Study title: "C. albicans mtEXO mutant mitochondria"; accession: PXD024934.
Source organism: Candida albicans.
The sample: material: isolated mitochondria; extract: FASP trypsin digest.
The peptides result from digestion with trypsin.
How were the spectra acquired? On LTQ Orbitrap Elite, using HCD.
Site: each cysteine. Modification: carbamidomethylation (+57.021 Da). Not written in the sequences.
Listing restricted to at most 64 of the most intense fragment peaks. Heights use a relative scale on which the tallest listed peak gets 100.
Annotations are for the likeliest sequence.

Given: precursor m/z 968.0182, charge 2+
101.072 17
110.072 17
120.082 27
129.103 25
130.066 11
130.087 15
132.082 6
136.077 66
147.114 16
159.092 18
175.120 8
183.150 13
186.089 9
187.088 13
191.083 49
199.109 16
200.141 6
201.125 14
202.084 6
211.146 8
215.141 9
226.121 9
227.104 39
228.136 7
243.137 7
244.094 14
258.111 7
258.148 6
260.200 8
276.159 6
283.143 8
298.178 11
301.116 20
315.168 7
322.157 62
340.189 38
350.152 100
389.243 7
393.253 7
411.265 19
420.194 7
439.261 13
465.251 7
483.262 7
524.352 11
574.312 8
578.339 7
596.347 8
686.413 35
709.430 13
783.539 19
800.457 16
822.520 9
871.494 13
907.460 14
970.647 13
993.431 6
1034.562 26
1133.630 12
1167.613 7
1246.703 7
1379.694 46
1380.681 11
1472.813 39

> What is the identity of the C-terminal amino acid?
The residue is lysine (K).

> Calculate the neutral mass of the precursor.
A neutral mass of 1934.022 Da follows from (m/z − 1.00728) × 2.

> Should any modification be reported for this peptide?
Modifications to report: none.

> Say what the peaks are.
129.103  y1-H2O
130.087  y1-NH3
136.077  immonium Y
147.114  y1
159.092  immonium W
183.150  int(IP-CO)
186.089  int(AN)
199.109  int(PE-CO)
201.125  int(SL)
211.146  int(IP)
215.141  int(EL-CO)
227.104  int(PE)
243.137  int(EL)
258.148  y2-H2O
276.159  y2
283.143  int(ANP)
298.178  int(PSL)
322.157  a2
340.189  int(IPE)
350.152  b2
389.243  y3
411.265  int(PSLL)
439.261  int(PELV)
686.413  y6
800.457  y7
871.494  y8
1034.562  y9
1133.630  y10
1246.703  y11
1472.813  y13

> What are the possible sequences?
YWIPELVYANPSLLEK
Match confidence: 99%

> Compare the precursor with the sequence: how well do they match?
theoretical_mz=968.0168; error=+1.5 ppm.

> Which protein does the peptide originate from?
RFX-type winged-helix domain-containing protein (RSC9, Q5AA11), residues 607 to 622.

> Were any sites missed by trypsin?
None were missed.

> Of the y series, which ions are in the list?
y1, y2, y3, y6, y7, y8, y9, y10, y11 and y13.